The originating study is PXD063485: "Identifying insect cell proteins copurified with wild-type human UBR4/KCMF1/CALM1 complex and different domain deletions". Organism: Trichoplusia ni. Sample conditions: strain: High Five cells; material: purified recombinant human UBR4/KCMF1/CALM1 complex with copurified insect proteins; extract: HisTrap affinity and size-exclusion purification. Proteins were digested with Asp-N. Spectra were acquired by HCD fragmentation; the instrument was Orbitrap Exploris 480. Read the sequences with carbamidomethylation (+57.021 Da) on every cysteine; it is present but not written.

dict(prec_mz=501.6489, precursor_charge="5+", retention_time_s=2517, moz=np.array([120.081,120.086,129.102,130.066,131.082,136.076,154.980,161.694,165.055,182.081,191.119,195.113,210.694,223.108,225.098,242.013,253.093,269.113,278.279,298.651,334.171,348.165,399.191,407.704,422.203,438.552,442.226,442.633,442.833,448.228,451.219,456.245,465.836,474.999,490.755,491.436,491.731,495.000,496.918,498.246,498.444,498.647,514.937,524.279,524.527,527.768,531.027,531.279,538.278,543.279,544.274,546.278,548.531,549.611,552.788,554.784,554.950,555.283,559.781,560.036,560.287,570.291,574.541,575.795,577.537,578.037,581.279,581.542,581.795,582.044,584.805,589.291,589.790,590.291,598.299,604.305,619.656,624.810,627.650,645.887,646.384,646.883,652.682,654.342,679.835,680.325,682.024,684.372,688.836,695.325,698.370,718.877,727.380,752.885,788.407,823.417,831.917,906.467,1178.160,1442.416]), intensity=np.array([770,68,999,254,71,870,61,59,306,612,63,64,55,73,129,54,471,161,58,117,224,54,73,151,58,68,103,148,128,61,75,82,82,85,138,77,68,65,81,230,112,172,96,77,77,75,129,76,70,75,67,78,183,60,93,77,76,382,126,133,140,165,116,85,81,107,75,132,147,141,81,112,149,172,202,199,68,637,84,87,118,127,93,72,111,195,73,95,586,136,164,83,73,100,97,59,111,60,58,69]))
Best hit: DHKGWAFSAKQAGGRRQEPQSY
Confidence: 99%
Formula: C109H162N36O33 | Mass error: -1.0 ppm | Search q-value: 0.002 | From protein: Protein PRRC2C-like (LOC113493000, A0A7E5VE28) | Location: 617-638 | Observed mass: 2503.208 Da
Peak annotations:
182.081  y1 +Y
269.113  y2 +S
589.291  y10++
624.810  y11++ +A
688.836  y12++ +Q
752.885  y13++ +K
788.407  y14++ +A
831.917  y15++ +S
554.950  y15+++
627.650  y17+++ +AF
253.093  b2 +DH
695.325  b6
348.165  b6++
679.835  y12-H2O++
680.325  y12-NH3++
491.731  b9-H2O++
225.098  a2
498.246  precursor-NH3^5
120.081  Imm-F
136.076  Imm-Y
498.444  precursor-NH3^5 isotope
498.647  precursor-NH3^5 2nd isotope
589.790  y10++ isotope
590.291  y10++ 2nd isotope